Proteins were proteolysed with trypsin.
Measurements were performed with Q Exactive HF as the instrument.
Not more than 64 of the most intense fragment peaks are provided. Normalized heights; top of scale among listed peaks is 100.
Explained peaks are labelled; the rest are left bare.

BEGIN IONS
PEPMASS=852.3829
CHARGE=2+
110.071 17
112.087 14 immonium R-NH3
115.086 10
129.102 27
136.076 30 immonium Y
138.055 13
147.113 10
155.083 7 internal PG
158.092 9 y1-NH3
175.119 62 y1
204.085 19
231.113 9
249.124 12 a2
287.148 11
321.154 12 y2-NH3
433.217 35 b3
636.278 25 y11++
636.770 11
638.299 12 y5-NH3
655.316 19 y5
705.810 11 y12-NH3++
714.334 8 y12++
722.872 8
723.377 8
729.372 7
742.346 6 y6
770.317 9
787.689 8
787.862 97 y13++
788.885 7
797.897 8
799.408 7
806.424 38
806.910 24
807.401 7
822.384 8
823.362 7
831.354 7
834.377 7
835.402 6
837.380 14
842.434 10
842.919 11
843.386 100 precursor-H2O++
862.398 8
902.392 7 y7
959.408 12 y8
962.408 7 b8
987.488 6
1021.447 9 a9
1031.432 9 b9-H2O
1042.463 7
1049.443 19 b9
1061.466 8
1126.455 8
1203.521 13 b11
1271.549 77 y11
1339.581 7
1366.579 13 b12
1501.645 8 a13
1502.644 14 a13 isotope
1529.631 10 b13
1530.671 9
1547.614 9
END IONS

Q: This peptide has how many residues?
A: 14 residues.

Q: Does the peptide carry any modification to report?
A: Yes. To be listed: carbamidomethylation on C8.

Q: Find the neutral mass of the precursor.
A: Mass (neutral) 1702.751 Da, computed as (m/z − 1.00728) × 2.

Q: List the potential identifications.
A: EFRPSQGC[+57.0215]SPGYYR
ID confidence: 0.99
Runners-up: n/a

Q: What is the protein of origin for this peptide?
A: Isoform 1 of Laminin subunit alpha-3 (LAMA3, Q16787-1), residues 52 to 65.

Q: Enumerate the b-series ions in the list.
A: b3, b8, b9, b11, b12 and b13.

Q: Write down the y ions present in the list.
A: y1, y5, y6, y7, y8, y11, y12 and y13.